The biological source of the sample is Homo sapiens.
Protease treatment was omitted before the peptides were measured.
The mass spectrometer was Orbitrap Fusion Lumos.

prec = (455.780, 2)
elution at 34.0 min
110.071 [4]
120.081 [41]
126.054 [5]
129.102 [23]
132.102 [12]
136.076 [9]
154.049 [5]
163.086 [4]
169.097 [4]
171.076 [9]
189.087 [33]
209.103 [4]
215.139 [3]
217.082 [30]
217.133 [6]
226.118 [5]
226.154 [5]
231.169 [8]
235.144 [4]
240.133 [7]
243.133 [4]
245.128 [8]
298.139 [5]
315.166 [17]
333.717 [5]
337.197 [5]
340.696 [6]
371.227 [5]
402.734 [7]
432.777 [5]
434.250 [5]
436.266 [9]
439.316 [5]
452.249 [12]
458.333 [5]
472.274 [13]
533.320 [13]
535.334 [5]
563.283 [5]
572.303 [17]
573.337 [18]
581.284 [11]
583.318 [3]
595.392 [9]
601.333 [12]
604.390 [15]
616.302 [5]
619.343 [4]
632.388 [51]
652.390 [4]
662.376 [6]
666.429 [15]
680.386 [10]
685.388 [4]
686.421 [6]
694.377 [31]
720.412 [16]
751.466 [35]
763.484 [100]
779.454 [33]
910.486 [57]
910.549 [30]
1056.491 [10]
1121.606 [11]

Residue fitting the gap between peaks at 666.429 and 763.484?
Taking the difference yields 97.055, in agreement with proline (P), residue mass 97.053.

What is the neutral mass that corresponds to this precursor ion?
From (m/z − 1.00728) × 2 we get 909.545 Da.

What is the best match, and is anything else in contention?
{"FPAHKVVL": 0.99}

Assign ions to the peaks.
y7 763.484 | int PAHKVV 632.388 | imm F 120.081 | b7 779.454 | prec 910.549 | y6 666.429 | int PAHKV 533.320 | y1 132.102 | b6 680.386 | y5 595.392 | int AHKV 436.266 | b2 245.128 | y2 231.169 | b6++ 340.696 | b6-H2O 662.376 | a2 217.133 | y6++ 333.717 | int PAHK 434.250 | int AHK 337.197 | y4 458.333 | imm H 110.071 | a6 652.390

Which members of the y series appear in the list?
y1, y2, y4, y5, y6 and y7.

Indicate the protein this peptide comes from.
Kelch-like protein 26 (KLHL26, Q53HC5), residues 74 to 81.